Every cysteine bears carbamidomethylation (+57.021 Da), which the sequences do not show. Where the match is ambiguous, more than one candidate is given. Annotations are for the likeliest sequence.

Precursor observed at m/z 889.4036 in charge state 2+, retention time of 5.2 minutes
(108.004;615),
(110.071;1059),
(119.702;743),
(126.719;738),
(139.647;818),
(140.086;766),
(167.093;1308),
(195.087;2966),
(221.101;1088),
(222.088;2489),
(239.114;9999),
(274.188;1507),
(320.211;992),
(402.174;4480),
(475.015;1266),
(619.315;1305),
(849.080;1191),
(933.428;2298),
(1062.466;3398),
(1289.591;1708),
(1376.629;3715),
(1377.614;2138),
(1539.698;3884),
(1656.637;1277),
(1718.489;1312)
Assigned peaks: H immonium = 110.071 | b2-H2O = 221.101 | b2 = 239.114 | y2 = 274.188 | b3 = 402.174 | y5 = 619.315 | y8 = 933.428 | y9 = 1062.466 | y11 = 1289.591 | y12 = 1376.629 | y13 = 1539.698
Peptide matches:
* THYSNIEANESEEVR (almost certain)
Elemental formula: C73H112N22O30
Monoisotopic mass: 1776.7915 Da
Error: +0.7 ppm
Intensity explained: 65%
Backbone bonds with an ion: 7 of 14
Stretches of unproven order: T1-H2, N5-I6, A8-E10, S11-E13, V14-R15

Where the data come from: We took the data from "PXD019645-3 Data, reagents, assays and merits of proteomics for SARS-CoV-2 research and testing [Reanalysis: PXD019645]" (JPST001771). The sample: material: cells. Protein cleavage by trypsin. Run on Orbitrap Fusion Lumos.